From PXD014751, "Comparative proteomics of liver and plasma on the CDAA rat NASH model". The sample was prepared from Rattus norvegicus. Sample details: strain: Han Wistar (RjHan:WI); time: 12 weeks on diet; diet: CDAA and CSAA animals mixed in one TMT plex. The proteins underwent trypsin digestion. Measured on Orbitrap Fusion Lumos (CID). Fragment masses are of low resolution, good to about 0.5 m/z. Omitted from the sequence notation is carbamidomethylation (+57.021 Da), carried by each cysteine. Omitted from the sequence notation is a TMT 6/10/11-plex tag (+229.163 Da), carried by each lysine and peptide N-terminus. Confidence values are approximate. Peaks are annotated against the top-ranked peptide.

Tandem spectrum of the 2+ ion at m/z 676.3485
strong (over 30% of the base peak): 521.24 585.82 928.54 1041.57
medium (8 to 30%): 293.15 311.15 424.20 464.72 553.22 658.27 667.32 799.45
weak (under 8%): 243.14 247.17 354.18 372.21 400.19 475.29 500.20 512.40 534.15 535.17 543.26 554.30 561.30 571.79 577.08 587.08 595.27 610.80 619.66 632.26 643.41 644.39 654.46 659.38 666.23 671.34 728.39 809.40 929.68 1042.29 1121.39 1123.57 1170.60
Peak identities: y2-H2O+ 293.15 | y2+ 311.15 | y3+ 424.20 | b3+ 543.26 | y4+ 553.22 | y4+ 13C 554.30 | p-H2O++ 667.32 | b4+ 671.34 | b5+ 728.39 | b6+ 799.45 | y7+ 809.40 | b7+ 928.54 | b7+ 13C 929.68 | b8+ 1041.57 | b9+ 1170.60
Potential peptides:
1. AELQGAEIEY | almost certain
Monoisotopic mass: 1350.6870 Da; Share of listed intensity explained: 43%; Cleavages seen: 7 of 9; Neutral mass: 1350.682 Da